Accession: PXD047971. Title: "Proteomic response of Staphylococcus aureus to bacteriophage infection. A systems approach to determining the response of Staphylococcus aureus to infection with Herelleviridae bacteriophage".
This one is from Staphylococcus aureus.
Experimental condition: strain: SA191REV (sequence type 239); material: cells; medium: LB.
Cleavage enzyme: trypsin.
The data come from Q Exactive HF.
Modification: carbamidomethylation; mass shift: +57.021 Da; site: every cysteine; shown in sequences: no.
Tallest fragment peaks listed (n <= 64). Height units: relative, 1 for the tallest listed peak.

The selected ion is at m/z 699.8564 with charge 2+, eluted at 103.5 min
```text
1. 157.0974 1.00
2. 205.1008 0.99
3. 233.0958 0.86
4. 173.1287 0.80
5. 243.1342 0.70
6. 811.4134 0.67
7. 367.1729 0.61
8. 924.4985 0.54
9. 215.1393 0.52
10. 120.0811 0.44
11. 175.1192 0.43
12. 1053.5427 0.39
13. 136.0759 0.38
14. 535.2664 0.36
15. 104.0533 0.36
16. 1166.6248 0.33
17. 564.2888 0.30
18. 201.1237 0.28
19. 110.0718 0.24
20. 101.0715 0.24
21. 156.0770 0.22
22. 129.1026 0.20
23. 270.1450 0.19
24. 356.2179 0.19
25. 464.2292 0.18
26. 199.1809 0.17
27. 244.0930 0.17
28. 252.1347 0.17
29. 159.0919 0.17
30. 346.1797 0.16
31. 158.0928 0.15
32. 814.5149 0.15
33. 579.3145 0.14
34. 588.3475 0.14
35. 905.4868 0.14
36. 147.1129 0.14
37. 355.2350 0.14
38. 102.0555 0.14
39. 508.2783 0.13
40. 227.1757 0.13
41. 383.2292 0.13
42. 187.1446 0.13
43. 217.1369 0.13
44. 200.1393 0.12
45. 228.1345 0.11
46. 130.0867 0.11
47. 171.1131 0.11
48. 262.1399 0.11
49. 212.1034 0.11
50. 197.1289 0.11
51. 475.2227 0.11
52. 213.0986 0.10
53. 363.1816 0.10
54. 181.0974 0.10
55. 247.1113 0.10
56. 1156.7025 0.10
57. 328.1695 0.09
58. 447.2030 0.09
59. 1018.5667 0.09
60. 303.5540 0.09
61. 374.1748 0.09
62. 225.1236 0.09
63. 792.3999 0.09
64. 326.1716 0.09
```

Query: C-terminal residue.
Arginine, R.

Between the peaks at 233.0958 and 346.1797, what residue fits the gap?
The interval measures 113.0839 and matches leucine or isoleucine (L/I), residue mass 113.0841.

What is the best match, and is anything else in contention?
TMLELLYATGMR
Probability correct: 99%
Not ruled out: n/a

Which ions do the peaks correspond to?
102.0555 -> imm(E), 104.0533 -> imm(M), 136.0759 -> imm(Y), 158.0928 -> y1-NH3+, 175.1192 -> y1+, 205.1008 -> a2+, 233.0958 -> b2+, 328.1695 -> b3-H2O+, 346.1797 -> b3+, 356.2179 -> internal LEL, 363.1816 -> y3+, 374.1748 -> internal MLE, 447.2030 -> y4-NH3+, 464.2292 -> y4+, 475.2227 -> b4+, 535.2664 -> y5+, 811.4134 -> y7+, 924.4985 -> y8+, 1053.5427 -> y9+, 1166.6248 -> y10+